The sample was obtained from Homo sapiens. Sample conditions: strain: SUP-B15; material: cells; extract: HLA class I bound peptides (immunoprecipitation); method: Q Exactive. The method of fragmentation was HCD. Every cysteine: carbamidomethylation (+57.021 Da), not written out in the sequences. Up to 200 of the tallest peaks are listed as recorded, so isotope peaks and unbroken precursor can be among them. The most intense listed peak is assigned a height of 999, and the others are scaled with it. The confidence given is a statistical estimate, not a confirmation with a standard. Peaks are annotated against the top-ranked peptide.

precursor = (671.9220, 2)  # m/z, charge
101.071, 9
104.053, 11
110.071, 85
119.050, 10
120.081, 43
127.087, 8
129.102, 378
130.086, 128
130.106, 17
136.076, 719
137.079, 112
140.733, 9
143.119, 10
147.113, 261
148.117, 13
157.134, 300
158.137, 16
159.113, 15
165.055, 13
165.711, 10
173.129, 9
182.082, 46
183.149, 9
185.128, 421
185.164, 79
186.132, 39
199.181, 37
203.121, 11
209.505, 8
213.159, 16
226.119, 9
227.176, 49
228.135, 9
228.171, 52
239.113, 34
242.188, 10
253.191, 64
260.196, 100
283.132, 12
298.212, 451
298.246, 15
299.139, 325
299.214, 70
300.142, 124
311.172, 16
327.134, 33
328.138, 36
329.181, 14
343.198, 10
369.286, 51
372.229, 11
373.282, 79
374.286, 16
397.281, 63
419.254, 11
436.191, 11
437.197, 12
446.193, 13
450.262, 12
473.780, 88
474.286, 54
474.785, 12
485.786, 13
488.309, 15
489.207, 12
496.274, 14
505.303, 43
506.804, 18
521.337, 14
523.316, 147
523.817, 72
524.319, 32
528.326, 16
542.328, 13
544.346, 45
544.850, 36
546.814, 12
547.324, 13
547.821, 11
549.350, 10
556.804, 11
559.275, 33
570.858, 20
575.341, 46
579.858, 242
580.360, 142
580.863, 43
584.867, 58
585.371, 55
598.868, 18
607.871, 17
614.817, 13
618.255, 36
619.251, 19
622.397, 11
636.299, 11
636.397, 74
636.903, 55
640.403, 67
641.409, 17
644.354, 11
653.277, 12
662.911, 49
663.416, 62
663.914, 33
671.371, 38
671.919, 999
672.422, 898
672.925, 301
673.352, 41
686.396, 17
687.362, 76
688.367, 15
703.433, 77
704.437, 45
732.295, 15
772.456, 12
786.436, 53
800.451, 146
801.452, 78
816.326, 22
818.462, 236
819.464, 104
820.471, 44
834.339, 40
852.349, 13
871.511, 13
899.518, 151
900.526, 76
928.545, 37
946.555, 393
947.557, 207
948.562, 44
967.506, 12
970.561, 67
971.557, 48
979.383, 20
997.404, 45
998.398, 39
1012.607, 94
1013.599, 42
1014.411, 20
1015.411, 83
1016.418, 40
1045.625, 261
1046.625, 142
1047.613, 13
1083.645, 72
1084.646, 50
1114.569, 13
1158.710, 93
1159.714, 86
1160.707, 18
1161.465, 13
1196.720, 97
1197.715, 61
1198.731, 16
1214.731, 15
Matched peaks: 129.102 (y1-18), 130.086 (y1-17), 130.106 (y1-18 isotope), 147.113 (y1), 148.117 (y1 isotope), 157.134 (a2), 158.137 (a2 isotope), 185.128 (b2), 185.164 (LV-28 internal), 186.132 (b2 isotope), 199.181 (LL-28 internal), 213.159 (LV internal), 227.176 (LL internal), 228.171 (VK internal), 242.188 (y2-18), 260.196 (y2), 298.212 (b3), 299.214 (b3 isotope), 343.198 (VKD internal), 369.286 (a4), 373.282 (y3), 374.286 (y3 isotope), 397.281 (b4), 473.780 (y8^2+), 474.286 (y8^2+ isotope), 474.785 (y8^2+ 2nd isotope), 485.786 (b9^2+), 488.309 (y4), 523.316 (y9^2+), 523.817 (y9^2+ isotope), 524.319 (y9^2+ 2nd isotope), 542.328 (b10^2+), 570.858 (y10-18^2+), 575.341 (y5), 579.858 (y10^2+), 580.360 (y10^2+ isotope), 580.863 (y10^2+ 2nd isotope), 598.868 (b11^2+), 622.397 (b6-18), 636.397 (y11^2+), 636.903 (y11^2+ isotope), 640.403 (b6), 641.409 (b6 isotope), 662.911 (precursor-18^2+), 663.416 (precursor-18^2+ isotope), 663.914 (precursor-18^2+ 2nd isotope), 671.919 (precursor^2+), 672.422 (precursor^2+ isotope), 672.925 (precursor^2+ 2nd isotope), 703.433 (y6), 704.437 (y6 isotope), 800.451 (y7-18), 801.452 (y7-18 isotope), 818.462 (y7), 819.464 (y7 isotope), 820.471 (y7 2nd isotope), 928.545 (y8-18), 946.555 (y8), 947.557 (y8 isotope), 948.562 (y8 2nd isotope), 970.561 (b9), 971.557 (b9 isotope), 1045.625 (y9), 1046.625 (y9 isotope), 1083.645 (b10), 1084.646 (b10 isotope), 1158.710 (y10), 1159.714 (y10 isotope), 1160.707 (y10 2nd isotope), 1196.720 (b11), 1197.715 (b11 isotope)
Top candidate: ALLVKDKSDLLK
Estimated confidence: firm, 99%
Elemental formula: C61H111N15O18 | Calculated mass: 1341.8232 Da | Error: +4.7 ppm | Share of listed intensity explained: 71% | Source protein: Acidic amino acid decarboxylase GADL1 (GADL1, Q6ZQY3) | Residues: 343-354 | Neutral mass: 1341.829 Da | Order not shown by the fragments: none